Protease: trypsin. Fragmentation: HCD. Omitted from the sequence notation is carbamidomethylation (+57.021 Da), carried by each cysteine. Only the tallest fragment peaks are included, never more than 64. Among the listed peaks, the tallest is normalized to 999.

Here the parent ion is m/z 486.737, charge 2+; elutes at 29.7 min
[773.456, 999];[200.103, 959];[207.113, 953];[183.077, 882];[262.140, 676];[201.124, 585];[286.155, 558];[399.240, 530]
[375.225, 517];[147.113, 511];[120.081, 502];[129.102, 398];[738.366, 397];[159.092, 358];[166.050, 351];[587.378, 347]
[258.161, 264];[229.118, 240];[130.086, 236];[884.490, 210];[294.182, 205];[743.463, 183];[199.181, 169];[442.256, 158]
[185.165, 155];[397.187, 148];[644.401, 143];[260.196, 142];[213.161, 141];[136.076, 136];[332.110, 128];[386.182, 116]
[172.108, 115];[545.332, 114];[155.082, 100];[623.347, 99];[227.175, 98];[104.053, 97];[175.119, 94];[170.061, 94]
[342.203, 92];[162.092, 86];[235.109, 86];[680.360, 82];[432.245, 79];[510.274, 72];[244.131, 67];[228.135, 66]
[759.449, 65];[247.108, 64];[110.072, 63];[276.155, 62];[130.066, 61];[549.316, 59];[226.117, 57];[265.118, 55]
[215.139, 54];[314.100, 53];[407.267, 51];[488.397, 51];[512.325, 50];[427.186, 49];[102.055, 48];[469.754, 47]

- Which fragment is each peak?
  147.113: y1 +K; 294.182: y2 +F; 407.267: y3 +L; 623.347: y5 +DT; 738.366: y6 +D; 235.109: b2 +SF; 129.102: y1-H2O; 130.086: y1-NH3; 207.113: a2; 314.100: internal DDT-H2O; 332.110: internal DDT; 120.081: imm F

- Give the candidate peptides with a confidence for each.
  SFDDTLFK, very strong

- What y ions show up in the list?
  y1, y2, y3, y5 and y6.

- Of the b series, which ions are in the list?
  b2.

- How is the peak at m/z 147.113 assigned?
  The peak at m/z 147.113 is the ion y1, which here means the last residue (K), charge 1+.

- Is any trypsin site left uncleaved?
  No.